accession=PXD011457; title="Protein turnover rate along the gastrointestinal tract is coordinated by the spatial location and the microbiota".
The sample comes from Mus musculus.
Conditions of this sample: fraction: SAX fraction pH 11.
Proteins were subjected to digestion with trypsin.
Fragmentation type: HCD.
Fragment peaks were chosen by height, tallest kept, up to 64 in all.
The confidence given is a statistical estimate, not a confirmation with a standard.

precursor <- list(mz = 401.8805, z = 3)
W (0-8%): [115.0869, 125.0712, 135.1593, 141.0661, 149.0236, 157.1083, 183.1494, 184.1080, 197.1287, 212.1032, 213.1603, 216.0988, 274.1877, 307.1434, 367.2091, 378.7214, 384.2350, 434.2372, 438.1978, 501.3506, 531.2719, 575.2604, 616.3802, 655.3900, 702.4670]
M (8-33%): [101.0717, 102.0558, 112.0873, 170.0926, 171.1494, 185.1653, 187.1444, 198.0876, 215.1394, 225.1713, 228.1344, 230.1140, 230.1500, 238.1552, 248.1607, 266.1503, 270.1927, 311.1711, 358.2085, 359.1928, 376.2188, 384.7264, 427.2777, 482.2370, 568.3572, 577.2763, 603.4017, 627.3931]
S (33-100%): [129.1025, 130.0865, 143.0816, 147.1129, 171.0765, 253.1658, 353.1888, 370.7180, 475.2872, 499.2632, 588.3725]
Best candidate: RINDIREC(+57.02)K
Reliability: 99%
Mods: carbamidomethylation on C8; Molecular formula: C48H86N18O16S; Theoretical neutral mass: 1202.6190 Da; Precursor mass error: +0.6 ppm; Cleavages seen: 6 of 8; Source protein: Nck-associated protein 1 (Nckap1, P28660); Precursor neutral mass: 1202.620 Da; Order not shown by the fragments: R1-I2, I5-R6
Assignments:
- E immonium, 102.0558
- R-NH3 immonium, 112.0873
- y1-H2O, 129.1025
- y1-NH3, 130.0865
- y1, 147.1129
- b3-NH3++, 184.1080
- b2-NH3, 253.1658
- b2, 270.1927
- y2, 307.1434
- y5++, 353.1888
- b3-NH3, 367.2091
- b3, 384.2350
- b6++, 384.7264
- b4-NH3, 482.2370
- b4, 499.2632
- y4-NH3, 575.2604